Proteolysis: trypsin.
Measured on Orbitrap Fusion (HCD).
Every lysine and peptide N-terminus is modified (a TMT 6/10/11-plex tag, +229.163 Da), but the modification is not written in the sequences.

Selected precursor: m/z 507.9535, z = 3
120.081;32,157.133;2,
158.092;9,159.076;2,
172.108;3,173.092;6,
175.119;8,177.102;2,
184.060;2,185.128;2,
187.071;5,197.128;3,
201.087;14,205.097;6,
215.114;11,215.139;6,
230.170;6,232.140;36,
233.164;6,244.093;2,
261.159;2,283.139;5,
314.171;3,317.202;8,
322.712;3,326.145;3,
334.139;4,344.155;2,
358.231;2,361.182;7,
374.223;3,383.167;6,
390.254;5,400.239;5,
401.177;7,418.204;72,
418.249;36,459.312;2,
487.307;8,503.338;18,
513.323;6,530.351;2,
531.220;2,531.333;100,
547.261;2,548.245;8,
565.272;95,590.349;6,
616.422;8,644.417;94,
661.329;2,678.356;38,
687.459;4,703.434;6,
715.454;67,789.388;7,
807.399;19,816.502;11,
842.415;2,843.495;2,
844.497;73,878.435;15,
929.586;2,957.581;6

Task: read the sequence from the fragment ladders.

Precursor at m/z 507.9535 and 3+, hence neutral mass 1520.839 Da.

The y ladder begins at 19.018 (water plus a proton) and is read from the C-terminus:
y1 175.119: +156.101 = R
y2 232.140: +57.021 = G
y3 361.182: +129.042 = E
y4 418.204: +57.022 = G
y5 565.272: +147.068 = F
y6 678.356: +113.084 = L/I
y7 807.399: +129.043 = E
y8 878.435: +71.036 = A
Intact peptide (MH+) less the final y ion: 643.41 = an unread stretch

Here is the b series, read from the N-terminus and starting from a proton (1.007):
b1 317.202: +316.195 = S with the terminal +229.16
b2 418.249: +101.047 = T
b3 531.333: +113.084 = L/I
b4 644.417: +113.084 = L/I
b5 715.454: +71.037 = A
b6 844.497: +129.043 = E
b7 957.581: +113.084 = L/I

Matched to STLLAELFGEGR, 1520.840 Da calc. The mass differences alone cannot distinguish L from I.

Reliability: high
Interpreted peaks: y1 at 175.119, y2 at 232.140, y3 at 361.182, y4 at 418.204, y5 at 565.272, y5++ at 283.139, y6 at 678.356, y7 at 807.399, y8 at 878.435, b1 at 317.202, b2 at 418.249, b3 at 531.333, b4 at 644.417, b5 at 715.454, b6 at 844.497, b7 at 957.581, y1-NH3 at 158.092, y2-NH3 at 215.114, y3-NH3 at 344.155, y4-NH3 at 401.177, y5-H2O at 547.261, y5-NH3 at 548.245, y6-NH3 at 661.329, y7-H2O at 789.388, b2-H2O at 400.239, b3-H2O at 513.323, a2 at 390.254, a3 at 503.338, a4 at 616.422, a5 at 687.459, a6 at 816.502, a7 at 929.586, int(LA-CO) at 157.133, int(GE-CO) at 159.076, int(AE-CO) at 173.092, int(FG-CO) at 177.102, int(LA) at 185.128, int(GE) at 187.071, int(TL-H2O) at 197.128, int(AE) at 201.087, int(FG) at 205.097, int(TL) at 215.139, int(LF-CO) at 233.164, int(GEG) at 244.093, int(LF) at 261.159, int(LAE) at 314.171, int(FGE) at 334.139, imm F at 120.081, whole tag at 230.170